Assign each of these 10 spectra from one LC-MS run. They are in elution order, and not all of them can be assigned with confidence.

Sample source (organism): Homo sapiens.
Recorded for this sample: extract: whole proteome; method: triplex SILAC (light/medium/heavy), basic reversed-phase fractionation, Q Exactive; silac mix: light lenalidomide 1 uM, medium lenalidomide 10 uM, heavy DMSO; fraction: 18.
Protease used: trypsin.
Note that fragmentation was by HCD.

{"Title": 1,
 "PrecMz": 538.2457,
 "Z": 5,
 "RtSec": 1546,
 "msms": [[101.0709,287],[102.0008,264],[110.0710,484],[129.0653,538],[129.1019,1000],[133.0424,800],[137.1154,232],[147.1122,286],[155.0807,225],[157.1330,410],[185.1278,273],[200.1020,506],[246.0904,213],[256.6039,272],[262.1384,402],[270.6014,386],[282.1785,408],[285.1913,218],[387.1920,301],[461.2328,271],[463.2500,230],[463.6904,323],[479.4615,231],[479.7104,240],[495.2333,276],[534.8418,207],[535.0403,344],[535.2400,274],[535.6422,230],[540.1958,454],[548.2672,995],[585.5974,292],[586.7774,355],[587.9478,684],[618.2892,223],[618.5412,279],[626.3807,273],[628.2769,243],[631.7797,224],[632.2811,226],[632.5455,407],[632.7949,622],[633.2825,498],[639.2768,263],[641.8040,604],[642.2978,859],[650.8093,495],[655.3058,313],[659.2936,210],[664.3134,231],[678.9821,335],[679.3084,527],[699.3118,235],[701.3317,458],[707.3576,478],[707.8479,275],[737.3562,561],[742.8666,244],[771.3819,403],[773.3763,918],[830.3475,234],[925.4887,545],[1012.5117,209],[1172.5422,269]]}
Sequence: C(+57.02)GGAGHIASDC(+57.02)KFQRPGDPQSAQDK [probable]
Intensity explained: 40%; Taxon: Homo sapiens; Precursor neutral mass: 2686.192 Da; Residues the ladder does not order: C1-H6, S9-D10, C11-K12, F13-D18, P19-Q20, A22-Q23
Assignments:
101.0709  immonium Q
110.0710  immonium H
129.1019  y1-18
133.0424  a1
147.1122  y1
262.1384  y2
270.6014  b6^2+
387.1920  y7^2+
461.2328  y4
463.6904  b10^2+
534.8418  p-17^5+
535.0403  p-17^5+ isotope
535.2400  p-17^5+ 2nd isotope
540.1958  b6
548.2672  y5
587.9478  y15^3+
655.3058  y17^3+
659.2936  y6-17
678.9821  y18^3+
737.3562  y13^2+
773.3763  y7

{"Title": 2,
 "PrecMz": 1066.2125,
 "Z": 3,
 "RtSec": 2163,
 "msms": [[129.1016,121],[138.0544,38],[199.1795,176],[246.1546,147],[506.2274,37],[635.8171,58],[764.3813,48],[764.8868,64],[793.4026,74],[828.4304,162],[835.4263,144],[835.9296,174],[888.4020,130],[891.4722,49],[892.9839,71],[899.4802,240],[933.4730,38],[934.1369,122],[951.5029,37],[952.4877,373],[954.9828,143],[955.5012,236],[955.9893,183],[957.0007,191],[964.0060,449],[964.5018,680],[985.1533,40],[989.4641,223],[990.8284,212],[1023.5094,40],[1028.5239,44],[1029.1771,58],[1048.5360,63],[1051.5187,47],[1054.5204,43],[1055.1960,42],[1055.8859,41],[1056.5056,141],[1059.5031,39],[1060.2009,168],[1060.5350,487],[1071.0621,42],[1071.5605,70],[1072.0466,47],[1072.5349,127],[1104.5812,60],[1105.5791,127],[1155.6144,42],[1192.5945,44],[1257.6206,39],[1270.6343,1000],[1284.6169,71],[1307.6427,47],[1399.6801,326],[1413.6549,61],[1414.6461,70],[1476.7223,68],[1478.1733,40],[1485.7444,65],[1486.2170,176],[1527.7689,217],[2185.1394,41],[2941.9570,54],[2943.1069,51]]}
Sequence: LLDGPSTEKDLDEKKKEPAITSQNSPEAR [probable]
Intensity explained: 71%; Taxon: Homo sapiens; Precursor neutral mass: 3195.616 Da; Residues the ladder does not order: D3-S6, T7-E8, K9-D10, L11-D12, P18-I20, S22-E27, A28-R29
Assignments:
199.1795  a2
246.1546  y2
635.8171  y12^2+
764.3813  y14^2+
764.8868  y14^2+ isotope
828.4304  y15^2+
835.4263  b15^2+
835.9296  b15^2+ isotope
888.4020  y8
899.4802  b16^2+
954.9828  b17-18^2+
955.5012  b17-17^2+
957.0007  y17^2+
964.0060  b17^2+
964.5018  b17^2+ isotope
989.4641  y9
1028.5239  a10
1056.5056  b10
1060.2009  p-18^3+
1060.5350  p-17^3+
1071.0621  y19^2+
1071.5605  y19^2+ isotope
1104.5812  b20^2+
1192.5945  y21^2+
1270.6343  y12
1284.6169  b12
1307.6427  y23^2+
1399.6801  y13
1413.6549  b13
1414.6461  b13 isotope
1476.7223  y27-18^2+
1485.7444  y27^2+
1527.7689  y14

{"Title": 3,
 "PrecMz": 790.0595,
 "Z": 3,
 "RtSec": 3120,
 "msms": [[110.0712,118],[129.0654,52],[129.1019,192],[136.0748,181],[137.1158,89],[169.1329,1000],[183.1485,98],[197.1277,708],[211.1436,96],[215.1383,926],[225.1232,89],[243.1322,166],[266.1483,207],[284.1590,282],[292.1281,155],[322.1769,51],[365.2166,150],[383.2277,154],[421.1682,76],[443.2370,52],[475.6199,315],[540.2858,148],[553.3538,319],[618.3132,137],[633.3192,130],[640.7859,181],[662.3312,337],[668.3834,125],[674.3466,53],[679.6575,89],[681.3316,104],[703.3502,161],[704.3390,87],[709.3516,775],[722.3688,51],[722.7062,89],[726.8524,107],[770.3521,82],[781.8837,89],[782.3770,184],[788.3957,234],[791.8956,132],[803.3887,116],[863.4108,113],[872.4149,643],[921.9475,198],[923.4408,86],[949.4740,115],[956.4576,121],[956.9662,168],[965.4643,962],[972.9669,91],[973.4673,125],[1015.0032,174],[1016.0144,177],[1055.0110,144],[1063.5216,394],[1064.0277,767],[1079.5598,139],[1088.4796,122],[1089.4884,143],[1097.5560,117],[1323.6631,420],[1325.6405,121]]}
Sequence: EIPVSVYQEPEGSGLDDHRIK [confident]
Intensity explained: 76%; Taxon: Homo sapiens; Precursor neutral mass: 2367.157 Da; Residues the ladder does not order: E1-I2, Y7-Q8, P10-E11, G12-D16, H18-K21
Assignments:
110.0712  immonium H
129.1019  y1-18
136.0748  immonium Y
169.1329  internal PV-28
183.1485  internal IP-28
197.1277  internal PV
211.1436  internal IP
215.1383  a2
225.1232  b2-18
243.1322  b2
266.1483  internal PVS-18
284.1590  internal PVS
292.1281  internal YQ
322.1769  b3-18
383.2277  internal PVSV
421.1682  internal YQE
540.2858  y10-18^2+
553.3538  y4
662.3312  y12^2+
668.3834  y5
674.3466  internal PVSVYQ
709.3516  y19^3+
726.8524  y13^2+
781.8837  y14-18^2+
782.3770  y14-17^2+
863.4108  y15-18^2+
872.4149  y15^2+
921.9475  y16^2+
956.4576  y17-18^2+
956.9662  y17-18^2+ isotope
965.4643  y17^2+
1015.0032  y18^2+
1063.5216  y19^2+
1064.0277  y19^2+ isotope
1079.5598  y10-18
1097.5560  y10
1323.6631  y12

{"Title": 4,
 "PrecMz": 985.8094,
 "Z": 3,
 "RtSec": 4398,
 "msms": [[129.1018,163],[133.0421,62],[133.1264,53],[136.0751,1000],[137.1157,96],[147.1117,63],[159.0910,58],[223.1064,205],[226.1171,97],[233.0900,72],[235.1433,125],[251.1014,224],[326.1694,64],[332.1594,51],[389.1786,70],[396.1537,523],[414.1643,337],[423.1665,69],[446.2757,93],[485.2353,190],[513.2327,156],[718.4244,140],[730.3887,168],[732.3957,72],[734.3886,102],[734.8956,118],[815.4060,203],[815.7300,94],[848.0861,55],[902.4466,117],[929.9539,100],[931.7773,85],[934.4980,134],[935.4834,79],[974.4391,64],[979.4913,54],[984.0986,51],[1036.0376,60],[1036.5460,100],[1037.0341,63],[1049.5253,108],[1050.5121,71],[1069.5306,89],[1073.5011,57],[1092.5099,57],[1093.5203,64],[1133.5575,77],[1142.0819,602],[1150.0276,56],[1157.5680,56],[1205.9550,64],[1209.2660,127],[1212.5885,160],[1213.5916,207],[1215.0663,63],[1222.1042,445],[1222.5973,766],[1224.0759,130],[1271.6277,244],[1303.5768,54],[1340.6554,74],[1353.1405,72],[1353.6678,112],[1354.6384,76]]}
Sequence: YSYVC(+57.02)PDLVKEFNKYDTDGSKWIK [confident]
Intensity explained: 71%; Taxon: Homo sapiens; Precursor neutral mass: 2954.406 Da; Residues the ladder does not order: Y1-S2, P6-D7, K10-E11, F12-K14, T17-D18, G19-K21, W22-I23
Assignments:
129.1018  y1-18
133.0421  immonium C(cam)
136.0751  immonium Y
147.1117  y1
159.0910  immonium W
223.1064  a2
233.0900  b2-18
251.1014  b2
326.1694  internal PDL
396.1537  b3-18
414.1643  b3
423.1665  internal YVC(+57.02)
446.2757  y3
485.2353  a4
513.2327  b4
718.4244  y6
848.0861  y21^3+
902.4466  y22^3+
929.9539  y15^2+
934.4980  y8
979.4913  y16^2+
1036.0376  y17^2+
1036.5460  y17^2+ isotope
1049.5253  y9
1133.5575  y19-17^2+
1142.0819  y19^2+
1212.5885  y10
1213.5916  y20-17^2+
1222.1042  y20^2+
1222.5973  y20^2+ isotope
1271.6277  y21^2+
1354.6384  b11

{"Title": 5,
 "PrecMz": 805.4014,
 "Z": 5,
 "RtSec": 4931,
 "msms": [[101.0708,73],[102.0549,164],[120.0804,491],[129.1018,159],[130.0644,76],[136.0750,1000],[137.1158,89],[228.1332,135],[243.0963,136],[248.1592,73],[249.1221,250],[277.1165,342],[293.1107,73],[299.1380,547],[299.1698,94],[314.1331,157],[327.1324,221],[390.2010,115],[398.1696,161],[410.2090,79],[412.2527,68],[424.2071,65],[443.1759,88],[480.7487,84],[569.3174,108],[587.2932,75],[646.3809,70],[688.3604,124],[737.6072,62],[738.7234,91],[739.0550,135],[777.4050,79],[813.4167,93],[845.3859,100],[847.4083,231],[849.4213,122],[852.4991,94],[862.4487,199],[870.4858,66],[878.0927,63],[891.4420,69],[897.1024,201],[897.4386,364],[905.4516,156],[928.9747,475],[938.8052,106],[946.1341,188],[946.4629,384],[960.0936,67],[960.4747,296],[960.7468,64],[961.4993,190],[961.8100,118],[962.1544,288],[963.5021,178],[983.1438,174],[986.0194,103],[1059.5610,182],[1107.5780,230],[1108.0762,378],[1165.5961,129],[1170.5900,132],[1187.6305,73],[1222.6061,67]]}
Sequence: IKANC(+57.02)PYIVQFGSTDDPFLPWKEQQEVADRLETK [probable]
Intensity explained: 49%; Taxon: Homo sapiens; Precursor neutral mass: 4021.971 Da; Residues the ladder does not order: I1-C5, P6-Y7, S13-T14, P17-L19, P20-D29, R30-E32, T33-K34
Assignments:
101.0708  immonium Q
102.0549  immonium E
120.0804  immonium F
129.1018  y1-18
136.0750  immonium Y
248.1592  y2
424.2071  b7^2+
480.7487  b8^2+
587.2932  b5
646.3809  y5
738.7234  y18^3+
739.0550  y18^3+ isotope
847.4083  b7
878.0927  y22^3+
897.1024  y23^3+
897.4386  y23^3+ isotope
928.9747  y15^2+
946.1341  y24^3+
946.4629  y24^3+ isotope
1059.5610  b9
1107.5780  y18^2+
1108.0762  y18^2+ isotope
1170.5900  b10-17
1187.6305  b10
1222.6061  y20^2+

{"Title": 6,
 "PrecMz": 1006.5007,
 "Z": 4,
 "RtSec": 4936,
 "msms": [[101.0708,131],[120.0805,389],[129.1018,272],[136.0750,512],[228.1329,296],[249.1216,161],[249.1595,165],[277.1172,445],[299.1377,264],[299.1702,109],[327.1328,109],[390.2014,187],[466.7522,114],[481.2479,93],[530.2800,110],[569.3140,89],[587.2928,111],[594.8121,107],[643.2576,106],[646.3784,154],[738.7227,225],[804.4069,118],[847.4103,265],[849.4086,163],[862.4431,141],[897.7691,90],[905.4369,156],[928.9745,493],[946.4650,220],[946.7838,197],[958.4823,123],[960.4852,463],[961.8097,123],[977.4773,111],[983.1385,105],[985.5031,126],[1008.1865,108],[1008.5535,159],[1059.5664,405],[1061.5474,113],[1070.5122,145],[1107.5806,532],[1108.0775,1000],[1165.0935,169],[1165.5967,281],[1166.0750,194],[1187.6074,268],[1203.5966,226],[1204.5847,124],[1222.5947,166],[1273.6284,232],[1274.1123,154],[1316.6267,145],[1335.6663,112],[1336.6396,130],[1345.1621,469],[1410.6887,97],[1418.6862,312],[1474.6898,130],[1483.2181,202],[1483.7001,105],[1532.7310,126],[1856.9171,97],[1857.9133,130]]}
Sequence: IKANC(+57.02)PYIVQFGSTDDPFLPWKEQQEVADRLETK [probable]
Intensity explained: 59%; Taxon: Homo sapiens; Precursor neutral mass: 4021.974 Da; Residues the ladder does not order: I1-C5, P6-Y7, S13-T14, P17-F18, P20-Q24, Q25-D29, R30-K34
Assignments:
101.0708  immonium Q
120.0805  immonium F
129.1018  y1-18
136.0750  immonium Y
228.1329  internal VQ
530.2800  b9^2+
587.2928  b5
594.8121  y10^2+
646.3784  y5
738.7227  y18^3+
847.4103  b7
905.4369  b16^2+
928.9745  y15^2+
960.4852  b8
985.5031  y16^2+
1059.5664  b9
1107.5806  y18^2+
1108.0775  y18^2+ isotope
1165.0935  y19^2+
1165.5967  y19^2+ isotope
1187.6074  b10
1222.5947  y20^2+
1316.6267  y22^2+
1336.6396  y23-17^2+
1345.1621  y23^2+
1418.6862  y24^2+
1856.9171  y15
1857.9133  y15 isotope

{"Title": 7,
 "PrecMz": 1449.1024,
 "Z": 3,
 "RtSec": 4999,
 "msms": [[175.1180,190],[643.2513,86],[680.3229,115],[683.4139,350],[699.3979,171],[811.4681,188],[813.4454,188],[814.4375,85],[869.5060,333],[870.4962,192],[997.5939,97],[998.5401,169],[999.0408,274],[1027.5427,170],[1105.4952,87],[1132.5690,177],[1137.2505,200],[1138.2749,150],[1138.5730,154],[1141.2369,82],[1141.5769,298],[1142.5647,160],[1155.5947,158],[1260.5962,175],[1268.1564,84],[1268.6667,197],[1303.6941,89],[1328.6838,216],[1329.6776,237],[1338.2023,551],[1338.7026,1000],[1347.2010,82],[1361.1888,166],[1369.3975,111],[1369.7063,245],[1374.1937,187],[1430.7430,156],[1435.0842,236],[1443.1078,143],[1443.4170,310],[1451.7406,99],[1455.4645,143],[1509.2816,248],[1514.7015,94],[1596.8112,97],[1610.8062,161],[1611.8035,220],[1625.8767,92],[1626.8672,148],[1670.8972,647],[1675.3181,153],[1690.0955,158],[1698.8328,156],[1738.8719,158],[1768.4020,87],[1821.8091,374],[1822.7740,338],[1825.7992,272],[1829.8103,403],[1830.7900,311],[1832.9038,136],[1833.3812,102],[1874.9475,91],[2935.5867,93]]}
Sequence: KINELTGIKESDTGLAPPALWDLAADKQTLQSEQPLQVAR [probable]
Intensity explained: 51%; Taxon: Homo sapiens; Precursor neutral mass: 4344.285 Da; Residues the ladder does not order: K1-T6, G7-I8, E10-D12, T13-A16, P17-D22, L23-D26, K27-Q28, S32-E33, P35-A39
Assignments:
175.1180  y1
683.4139  y6
699.3979  b6
811.4681  y7
813.4454  y14^2+
869.5060  b8
997.5939  b9
998.5401  y18^2+
999.0408  y18^2+ isotope
1027.5427  y9
1138.5730  y10-17
1155.5947  y10
1268.6667  y11
1328.6838  b12
1329.6776  y24-17^2+
1338.2023  y24^2+
1338.7026  y24^2+ isotope
1369.7063  y12
1443.1078  p-18^3+
1443.4170  p-17^3+
1509.2816  y28^2+
1625.8767  y14
1626.8672  y14 isotope
1670.8972  b16
1738.8719  y32^2+

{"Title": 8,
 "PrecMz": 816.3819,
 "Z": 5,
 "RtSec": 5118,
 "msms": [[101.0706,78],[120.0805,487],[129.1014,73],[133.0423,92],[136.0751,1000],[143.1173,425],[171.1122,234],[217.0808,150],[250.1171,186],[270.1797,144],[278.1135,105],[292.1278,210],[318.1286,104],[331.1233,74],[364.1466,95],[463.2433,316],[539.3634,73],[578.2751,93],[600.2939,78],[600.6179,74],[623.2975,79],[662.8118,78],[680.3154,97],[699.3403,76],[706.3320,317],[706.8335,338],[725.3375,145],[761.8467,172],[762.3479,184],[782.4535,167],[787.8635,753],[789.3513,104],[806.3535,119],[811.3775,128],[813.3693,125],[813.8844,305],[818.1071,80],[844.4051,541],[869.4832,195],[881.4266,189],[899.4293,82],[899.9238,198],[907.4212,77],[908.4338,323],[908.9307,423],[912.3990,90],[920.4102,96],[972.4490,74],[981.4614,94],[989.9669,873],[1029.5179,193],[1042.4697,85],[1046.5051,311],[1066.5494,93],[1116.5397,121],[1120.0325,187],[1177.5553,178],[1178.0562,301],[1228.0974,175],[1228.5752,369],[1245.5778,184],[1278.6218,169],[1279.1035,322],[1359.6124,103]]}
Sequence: GLVLRNESC(+57.02)SENYTTDFIYQLYSEEGKGVFDC(+57.02)RK [confident]
Intensity explained: 87%; Taxon: Homo sapiens; Precursor neutral mass: 4076.873 Da; Residues the ladder does not order: G1-L2, L4-R5, N6-E7, G26-K27, G28-V29, C32-K34
Assignments:
101.0706  immonium Q
120.0805  immonium F
129.1014  y1-18
133.0423  immonium C(cam)
136.0751  immonium Y
143.1173  a2
171.1122  b2
217.0808  internal ES
250.1171  internal NY-28
270.1797  b3
278.1135  internal NY
292.1278  internal YQ
318.1286  internal TTD
331.1233  internal NES
364.1466  internal TDF
463.2433  y3
539.3634  b5
578.2751  y4
623.2975  b11^2+
662.8118  y11^2+
680.3154  b12^2+
706.3320  y12^2+
706.8335  y12^2+ isotope
725.3375  y5
761.8467  b13^2+
762.3479  b13^2+ isotope
782.4535  b7
787.8635  y13^2+
844.4051  y14^2+
869.4832  b8
881.4266  y7
899.4293  y15-18^2+
899.9238  y15-17^2+
908.4338  y15^2+
908.9307  y15^2+ isotope
920.4102  b16^2+
981.4614  y16-17^2+
989.9669  y16^2+
1029.5179  b9
1046.5051  y17^2+
1066.5494  y9
1116.5397  b10
1120.0325  y18^2+
1177.5553  y19^2+
1178.0562  y19^2+ isotope
1228.0974  y20^2+
1228.5752  b11-17
1245.5778  b11
1278.6218  y21^2+
1359.6124  b12

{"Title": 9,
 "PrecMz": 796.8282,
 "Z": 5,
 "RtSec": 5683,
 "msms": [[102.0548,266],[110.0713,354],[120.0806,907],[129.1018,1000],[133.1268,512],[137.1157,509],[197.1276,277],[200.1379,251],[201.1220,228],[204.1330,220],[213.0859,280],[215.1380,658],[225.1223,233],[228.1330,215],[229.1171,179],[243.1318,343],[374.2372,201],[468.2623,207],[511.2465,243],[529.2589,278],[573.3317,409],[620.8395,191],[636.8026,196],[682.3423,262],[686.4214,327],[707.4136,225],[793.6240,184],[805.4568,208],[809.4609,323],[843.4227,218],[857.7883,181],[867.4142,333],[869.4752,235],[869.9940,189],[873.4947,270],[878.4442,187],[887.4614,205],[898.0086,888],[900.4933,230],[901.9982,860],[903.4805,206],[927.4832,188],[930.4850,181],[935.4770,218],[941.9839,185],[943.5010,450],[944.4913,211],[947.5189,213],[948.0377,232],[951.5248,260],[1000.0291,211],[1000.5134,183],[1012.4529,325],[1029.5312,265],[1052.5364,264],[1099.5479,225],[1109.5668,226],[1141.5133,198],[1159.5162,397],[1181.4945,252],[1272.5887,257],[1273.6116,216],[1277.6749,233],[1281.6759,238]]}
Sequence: KILDSVGIEADDDRLNKVISELN(+0.98)GKNIEDVIAQGIGK [possible]; alternatively KILDSVGIEADDDRLNKVISELNGKN(+0.98)IEDVIAQGIGK [unlikely]
Precursor neutral mass: 3979.105 Da
Assignments (top candidate):
102.0548  immonium E
129.1018  y1-18
204.1330  y2
374.2372  y4
573.3317  y6
686.4214  y7
809.4609  b8-17
900.4933  y9
941.9839  b17^2+
943.5010  y18^2+
1000.0291  y19^2+
1029.5312  y10

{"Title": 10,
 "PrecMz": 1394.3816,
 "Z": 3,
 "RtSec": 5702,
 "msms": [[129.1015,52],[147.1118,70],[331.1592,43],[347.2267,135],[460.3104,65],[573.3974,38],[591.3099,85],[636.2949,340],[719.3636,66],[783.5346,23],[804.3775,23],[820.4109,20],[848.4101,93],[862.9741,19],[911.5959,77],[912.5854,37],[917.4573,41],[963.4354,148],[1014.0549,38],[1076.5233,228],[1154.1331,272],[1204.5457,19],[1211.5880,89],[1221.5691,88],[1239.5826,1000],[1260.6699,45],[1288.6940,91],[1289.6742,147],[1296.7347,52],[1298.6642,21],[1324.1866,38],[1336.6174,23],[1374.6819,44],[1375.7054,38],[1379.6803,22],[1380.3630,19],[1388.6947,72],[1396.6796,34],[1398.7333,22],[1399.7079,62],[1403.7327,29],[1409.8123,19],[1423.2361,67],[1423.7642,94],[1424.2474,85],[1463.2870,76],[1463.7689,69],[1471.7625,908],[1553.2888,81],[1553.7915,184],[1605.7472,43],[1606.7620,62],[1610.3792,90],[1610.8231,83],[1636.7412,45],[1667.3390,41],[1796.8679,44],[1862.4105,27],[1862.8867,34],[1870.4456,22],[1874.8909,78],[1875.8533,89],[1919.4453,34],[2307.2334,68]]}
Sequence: KSDLFQEDLYPPTAGPDPALTAEEWLGGRDAGPLLISLK [probable]
Intensity explained: 73%; Taxon: Homo sapiens; Precursor neutral mass: 4180.123 Da; Residues the ladder does not order: K1-D3, L4-F5, P12-T13, G15-D17, P18-E23, E24-W25, G27-D30, A31-G32, P33-L34, S37-L38
Assignments:
129.1015  y1-18
147.1118  y1
331.1592  b3
347.2267  y3
460.3104  y4
573.3974  y5
591.3099  b5
719.3636  b6
783.5346  y7
820.4109  a7
848.4101  b7
862.9741  y16^2+
911.5959  y9
963.4354  b8
1076.5233  b9
1154.1331  y22^2+
1211.5880  a10
1221.5691  b10-18
1239.5826  b10
1288.6940  y25^2+
1296.7347  y13
1324.1866  y26^2+
1336.6174  b11
1388.6947  p-17^3+
1409.8123  y14
1423.2361  y28^2+
1463.2870  y29-17^2+
1471.7625  y29^2+
1553.2888  y30^2+
1553.7915  y30^2+ isotope
1605.7472  b14
1606.7620  b14 isotope
1667.3390  y32^2+
1874.8909  b17
2307.2334  y22